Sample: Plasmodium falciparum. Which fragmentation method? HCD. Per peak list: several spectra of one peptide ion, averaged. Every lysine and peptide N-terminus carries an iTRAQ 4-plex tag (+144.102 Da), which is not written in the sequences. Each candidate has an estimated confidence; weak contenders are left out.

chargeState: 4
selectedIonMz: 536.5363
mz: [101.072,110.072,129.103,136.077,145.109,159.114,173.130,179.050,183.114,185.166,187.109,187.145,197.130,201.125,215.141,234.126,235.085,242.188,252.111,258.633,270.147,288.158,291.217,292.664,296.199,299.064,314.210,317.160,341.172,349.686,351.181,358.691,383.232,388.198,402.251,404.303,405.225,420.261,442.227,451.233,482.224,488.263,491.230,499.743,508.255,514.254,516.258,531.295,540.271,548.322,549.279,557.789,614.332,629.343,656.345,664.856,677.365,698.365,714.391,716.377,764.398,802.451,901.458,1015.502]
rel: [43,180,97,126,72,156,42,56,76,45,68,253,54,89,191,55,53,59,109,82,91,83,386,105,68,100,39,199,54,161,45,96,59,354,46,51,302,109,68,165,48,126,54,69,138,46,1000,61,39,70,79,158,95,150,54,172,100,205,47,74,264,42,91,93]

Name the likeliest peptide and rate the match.
1) GDAQISVTLVNHSEQEK (confidence 99%)

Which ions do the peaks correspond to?
101.072 is imm(Q) | 110.072 is imm(H) | 145.109 is whole tag | 159.114 is int. SV-CO | 173.130 is int. IS-CO | 183.114 is int. IS-H2O | 187.109 is int. SV | 187.145 is int. TL-CO | 197.130 is int. TL-H2O | 201.125 is int. IS | 215.141 is int. TL | 252.111 is int. NH | 270.147 is int. SVT-H2O | 288.158 is int. SVT | 291.217 is y1 | 296.199 is int. VTL-H2O | 314.210 is int. VTL | 317.160 is b2 | 351.181 is int. VNH | 388.198 is b3 | 402.251 is y2-H2O | 420.261 is y2 | 442.227 is y6-H2O++ | 451.233 is y6++ | 488.263 is a4 | 499.743 is y7-NH3++ | 508.255 is y7++ | 516.258 is b4 | 531.295 is y3-NH3 | 548.322 is y3 | 549.279 is y8-NH3++ | 557.789 is y8++ | 614.332 is y9++ | 629.343 is b5 | 656.345 is y10-NH3++ | 664.856 is y10++ | 677.365 is y4 | 698.365 is b6-H2O | 714.391 is y11++ | 716.377 is b6 | 764.398 is y5 | 901.458 is y6 | 1015.502 is y7

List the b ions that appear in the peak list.
b2, b3, b4, b5 and b6.

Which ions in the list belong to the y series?
y1, y2, y3, y4, y5, y6, y7, y8, y9, y10 and y11.